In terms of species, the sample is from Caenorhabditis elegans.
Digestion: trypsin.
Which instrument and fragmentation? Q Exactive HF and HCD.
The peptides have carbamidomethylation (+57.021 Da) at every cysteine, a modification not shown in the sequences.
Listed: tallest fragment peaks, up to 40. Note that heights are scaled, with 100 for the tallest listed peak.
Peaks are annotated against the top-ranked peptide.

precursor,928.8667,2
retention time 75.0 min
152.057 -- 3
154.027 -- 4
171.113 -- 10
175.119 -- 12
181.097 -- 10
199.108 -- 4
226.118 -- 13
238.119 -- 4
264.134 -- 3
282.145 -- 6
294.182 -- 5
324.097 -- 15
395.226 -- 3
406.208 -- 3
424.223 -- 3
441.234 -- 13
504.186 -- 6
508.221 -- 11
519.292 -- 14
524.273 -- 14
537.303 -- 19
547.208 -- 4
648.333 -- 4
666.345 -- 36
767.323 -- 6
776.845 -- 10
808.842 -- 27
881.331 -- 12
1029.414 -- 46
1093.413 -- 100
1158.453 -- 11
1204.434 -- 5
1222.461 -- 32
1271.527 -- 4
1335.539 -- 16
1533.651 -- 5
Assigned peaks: {"internal PT-CO": 171.113, "y1+": 175.119, "internal PT-H2O": 181.097, "internal PT": 199.108, "b3-H3PO4+": 226.118, "b3+": 324.097, "b5-H3PO4+": 424.223, "internal PTLE": 441.234, "b5-H2O+": 504.186, "y4+": 508.221, "b6-H3PO4+": 537.303, "y9++": 547.208, "b7-H3PO4+": 666.345, "y13++": 767.323, "y14-H3PO4++": 808.842, "y7+": 881.331, "y9-CH4SO+": 1029.414, "y9+": 1093.413, "y10-CH4SO+": 1158.453, "y10-H2O+": 1204.434, "y10+": 1222.461, "y11+": 1335.539, "y13+": 1533.651}
Peptide: AAT(+79.97)PTLEPDEEDAM(+15.99)DR - firm
Modifications: phosphorylation on T3 and oxidation on M14 | Mass error: +0.3 ppm | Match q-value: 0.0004 | Protein's organism: Caenorhabditis elegans | Residues the ladder does not order: A1-T3, P4-T5, P8-D9, E10-D12, A13-D15